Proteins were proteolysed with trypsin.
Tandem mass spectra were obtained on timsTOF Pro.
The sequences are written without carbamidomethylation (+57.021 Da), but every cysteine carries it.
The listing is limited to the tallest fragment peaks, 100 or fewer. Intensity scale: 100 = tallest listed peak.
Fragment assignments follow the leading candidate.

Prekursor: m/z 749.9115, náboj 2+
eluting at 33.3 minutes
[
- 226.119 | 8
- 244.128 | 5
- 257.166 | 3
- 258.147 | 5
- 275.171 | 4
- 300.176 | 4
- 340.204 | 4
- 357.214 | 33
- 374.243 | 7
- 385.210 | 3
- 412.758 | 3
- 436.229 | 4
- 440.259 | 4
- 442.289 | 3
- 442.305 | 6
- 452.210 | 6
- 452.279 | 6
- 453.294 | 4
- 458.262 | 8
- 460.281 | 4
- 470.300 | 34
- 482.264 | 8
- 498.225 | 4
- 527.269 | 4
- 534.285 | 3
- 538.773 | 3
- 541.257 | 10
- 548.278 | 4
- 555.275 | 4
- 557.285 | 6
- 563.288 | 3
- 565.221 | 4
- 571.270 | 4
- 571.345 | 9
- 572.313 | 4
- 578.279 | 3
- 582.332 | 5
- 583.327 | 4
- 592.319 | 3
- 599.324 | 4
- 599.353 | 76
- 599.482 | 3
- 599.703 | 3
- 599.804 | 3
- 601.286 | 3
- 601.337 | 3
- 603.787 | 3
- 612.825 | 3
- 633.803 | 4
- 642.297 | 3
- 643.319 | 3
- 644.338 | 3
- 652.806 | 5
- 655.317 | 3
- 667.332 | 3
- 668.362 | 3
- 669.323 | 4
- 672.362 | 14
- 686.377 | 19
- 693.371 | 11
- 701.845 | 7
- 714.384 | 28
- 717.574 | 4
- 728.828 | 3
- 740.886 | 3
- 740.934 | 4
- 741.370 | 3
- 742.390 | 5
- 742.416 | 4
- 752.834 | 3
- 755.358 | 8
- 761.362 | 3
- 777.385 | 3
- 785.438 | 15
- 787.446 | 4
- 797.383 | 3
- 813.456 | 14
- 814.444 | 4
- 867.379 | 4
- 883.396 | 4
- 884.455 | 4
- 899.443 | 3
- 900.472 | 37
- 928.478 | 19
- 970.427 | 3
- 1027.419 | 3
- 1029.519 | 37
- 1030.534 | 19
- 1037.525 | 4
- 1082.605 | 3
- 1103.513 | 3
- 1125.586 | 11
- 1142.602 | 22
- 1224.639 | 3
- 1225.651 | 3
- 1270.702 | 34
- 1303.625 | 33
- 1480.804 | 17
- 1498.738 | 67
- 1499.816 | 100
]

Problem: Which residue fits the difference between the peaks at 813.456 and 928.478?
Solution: Between the peaks lies a gap of 115.022, matching aspartate (D), for which the residue mass is 115.027.

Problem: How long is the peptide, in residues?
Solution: Number of residues: 13.

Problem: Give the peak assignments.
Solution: 226.119 -> internal PQ | 258.147 -> y2-17 | 275.171 -> y2 | 357.214 -> b3 | 374.243 -> y3 | 442.305 -> a4 | 452.279 -> b4-18 | 458.262 -> internal DKLT | 470.300 -> b4 | 563.288 -> b10^2 | 571.345 -> b5 | 582.332 -> y5-17 | 599.353 -> y5 | 612.825 -> b11^2 | 668.362 -> b6-18 | 686.377 -> b6 | 693.371 -> y12^2 | 714.384 -> y6 | 785.438 -> b7 | 813.456 -> y7 | 900.472 -> b8 | 928.478 -> y8 | 1029.519 -> y9 | 1125.586 -> b10 | 1142.602 -> y10 | 1224.639 -> b11 | 1225.651 -> b11 M+1 | 1270.702 -> y11

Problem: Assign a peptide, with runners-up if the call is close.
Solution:
1) IDKLTDVDPQVQK | 0.99

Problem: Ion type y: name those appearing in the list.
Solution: y2, y3, y5, y6, y7, y8, y9, y10, y11 and y12.

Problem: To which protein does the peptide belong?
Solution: Ubiquitin-like domain-containing protein (BJG266_LOCUS8756, A0A819CF18, Adineta steineri), residues 60 to 72.

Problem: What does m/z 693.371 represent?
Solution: What appears at m/z 693.371 is y12^2, namely the last 12 residues (DKLTDVDPQVQK), charge 2+.

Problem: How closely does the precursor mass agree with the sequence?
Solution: The mass error is +3.0 ppm, as the calculated m/z is 749.9092.